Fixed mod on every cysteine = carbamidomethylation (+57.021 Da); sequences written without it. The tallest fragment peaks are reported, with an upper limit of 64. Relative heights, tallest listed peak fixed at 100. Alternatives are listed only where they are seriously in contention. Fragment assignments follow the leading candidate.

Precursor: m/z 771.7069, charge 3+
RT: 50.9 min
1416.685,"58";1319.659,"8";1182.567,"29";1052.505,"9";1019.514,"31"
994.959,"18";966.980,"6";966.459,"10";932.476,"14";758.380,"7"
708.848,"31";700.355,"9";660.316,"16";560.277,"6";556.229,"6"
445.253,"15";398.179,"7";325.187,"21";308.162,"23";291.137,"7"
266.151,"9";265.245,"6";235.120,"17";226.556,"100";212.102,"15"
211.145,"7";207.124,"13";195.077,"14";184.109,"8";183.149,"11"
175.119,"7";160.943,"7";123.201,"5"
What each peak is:
175.119 y1
183.149 PL-CO internal
184.109 a2
195.077 b2-NH3
207.124 PH-CO internal
211.145 PL internal
212.102 b2
235.120 PH internal
308.162 b3-NH3
325.187 b3
398.179 PHY internal
445.253 y4
560.277 y5
660.316 y12 2+
708.848 y13 2+
758.380 y14 2+
932.476 y9
966.459 y19 2+
994.959 y20 2+
1019.514 y10
1182.567 y11
1416.685 y13
Peptide call: NPLGGGNGMVPHYSGTTLDAQAR
Assignment confidence: firm
Molecular formula: C97H153N31O33S; Precursor error: +0.9 ppm; Order taken from the database: N1-P2, G5-M9, G15-L18, A20-A22

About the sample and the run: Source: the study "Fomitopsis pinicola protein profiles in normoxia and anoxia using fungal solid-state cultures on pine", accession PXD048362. Sample origin: Fomitopsis pinicola. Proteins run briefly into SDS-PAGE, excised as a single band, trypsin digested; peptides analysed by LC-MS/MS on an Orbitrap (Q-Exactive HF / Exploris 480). Peptides were produced with trypsin as the protease. What were the spectra measured on? Orbitrap Exploris 480.